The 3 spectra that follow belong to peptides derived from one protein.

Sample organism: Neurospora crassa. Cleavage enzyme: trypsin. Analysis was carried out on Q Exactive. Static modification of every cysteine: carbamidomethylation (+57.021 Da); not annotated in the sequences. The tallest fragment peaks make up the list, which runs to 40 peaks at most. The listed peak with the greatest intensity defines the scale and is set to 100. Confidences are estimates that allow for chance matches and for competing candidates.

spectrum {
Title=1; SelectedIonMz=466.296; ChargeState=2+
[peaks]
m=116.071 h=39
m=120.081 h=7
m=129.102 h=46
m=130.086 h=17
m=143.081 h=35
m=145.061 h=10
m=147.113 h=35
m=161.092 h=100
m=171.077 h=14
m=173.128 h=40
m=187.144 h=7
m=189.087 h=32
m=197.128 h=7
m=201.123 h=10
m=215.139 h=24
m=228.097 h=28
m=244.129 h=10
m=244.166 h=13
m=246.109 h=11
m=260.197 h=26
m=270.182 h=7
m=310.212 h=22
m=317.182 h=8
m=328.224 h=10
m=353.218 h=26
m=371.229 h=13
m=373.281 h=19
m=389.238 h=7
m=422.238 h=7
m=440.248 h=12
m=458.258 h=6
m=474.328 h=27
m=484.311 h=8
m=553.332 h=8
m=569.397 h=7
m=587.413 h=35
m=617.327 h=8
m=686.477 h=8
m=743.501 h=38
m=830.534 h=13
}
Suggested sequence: TSGVLTLLK (confidence 0.99)
Interpreted peaks:
147.113 → y1+
260.197 → y2+
373.281 → y3+
474.328 → y4+
587.413 → y5+
686.477 → y6+
743.501 → y7+
830.534 → y8+
189.087 → b2+
246.109 → b3+
458.258 → b5+
129.102 → y1-H2O+
130.086 → y1-NH3+
569.397 → y5-H2O+
171.077 → b2-H2O+
228.097 → b3-H2O+
440.248 → b5-H2O+
161.092 → a2+
145.061 → internal-SG
187.144 → internal-LT-CO
197.128 → internal-LT-H2O
215.139 → internal-LT
244.129 → internal-SGV
270.182 → internal-GVL
310.212 → internal-LTL-H2O
328.224 → internal-LTL
371.229 → internal-GVLT

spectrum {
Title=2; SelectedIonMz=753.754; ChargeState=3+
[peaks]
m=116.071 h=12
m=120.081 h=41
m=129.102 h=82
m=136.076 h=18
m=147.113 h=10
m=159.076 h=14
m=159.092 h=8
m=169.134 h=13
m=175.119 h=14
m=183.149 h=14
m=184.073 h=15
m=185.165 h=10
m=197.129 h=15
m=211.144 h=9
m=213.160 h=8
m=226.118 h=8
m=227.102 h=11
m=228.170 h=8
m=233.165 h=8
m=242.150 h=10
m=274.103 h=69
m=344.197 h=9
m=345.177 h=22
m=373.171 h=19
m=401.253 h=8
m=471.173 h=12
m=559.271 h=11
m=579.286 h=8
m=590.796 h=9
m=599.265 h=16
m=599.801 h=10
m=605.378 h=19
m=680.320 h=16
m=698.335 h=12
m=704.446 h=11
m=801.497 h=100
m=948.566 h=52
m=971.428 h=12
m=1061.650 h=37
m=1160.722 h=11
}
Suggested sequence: TGDVKPEEDKVIFPVFLGLR (confidence 0.99)
Interpreted peaks:
175.119 → y1+
605.378 → y5+
704.446 → y6+
801.497 → y7+
401.253 → y7++
948.566 → y8+
1061.650 → y9+
1160.722 → y10+
159.076 → b2+
274.103 → b3+
373.171 → b4+
971.428 → b9+
599.801 → b11++
590.796 → b11-H2O++
345.177 → a4+
169.134 → internal-PV-CO
185.165 → internal-VI-CO
197.129 → internal-PV
213.160 → internal-VI
227.102 → internal-PE
228.170 → internal-VK
344.197 → internal-FPV
471.173 → internal-PEED
599.265 → internal-PEEDK
698.335 → internal-PEEDKV
120.081 → imm(F)

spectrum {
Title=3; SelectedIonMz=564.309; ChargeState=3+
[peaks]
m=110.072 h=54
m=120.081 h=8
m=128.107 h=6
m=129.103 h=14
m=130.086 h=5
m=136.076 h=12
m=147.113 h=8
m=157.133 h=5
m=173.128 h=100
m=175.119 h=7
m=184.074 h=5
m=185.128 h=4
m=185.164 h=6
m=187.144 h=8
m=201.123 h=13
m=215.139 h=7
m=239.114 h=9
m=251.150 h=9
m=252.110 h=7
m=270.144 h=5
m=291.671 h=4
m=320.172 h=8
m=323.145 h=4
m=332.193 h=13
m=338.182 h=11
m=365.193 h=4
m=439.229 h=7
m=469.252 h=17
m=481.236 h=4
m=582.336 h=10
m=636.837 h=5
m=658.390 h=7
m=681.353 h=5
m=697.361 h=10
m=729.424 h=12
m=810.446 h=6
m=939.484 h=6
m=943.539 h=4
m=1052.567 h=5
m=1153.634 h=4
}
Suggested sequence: SISLHTLEIDIHNAK (confidence 0.99)
Interpreted peaks:
147.113 → y1+
332.193 → y3+
469.252 → y4+
582.336 → y5+
291.671 → y5++
697.361 → y6+
810.446 → y7+
939.484 → y8+
1052.567 → y9+
1153.634 → y10+
201.123 → b2+
320.172 → b6++
129.103 → y1-H2O+
130.086 → y1-NH3+
636.837 → y11-H2O++
270.144 → b3-H2O+
173.128 → a2+
187.144 → internal-TL-CO
215.139 → internal-TL
239.114 → internal-HT
251.150 → internal-LH
252.110 → internal-HN
323.145 → internal-HNA
338.182 → internal-SLH
365.193 → internal-IHN
439.229 → internal-SLHT
481.236 → internal-HTLE
110.072 → imm(H)

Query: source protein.
Aminopeptidase (NCU09228, Q7S394).

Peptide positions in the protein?
SISLHTLEIDIHNAK (153-167), TGDVKPEEDKVIFPVFLGLR (586-605), TSGVLTLLK (685-693).

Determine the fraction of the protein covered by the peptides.
44 out of 971 residues (5%).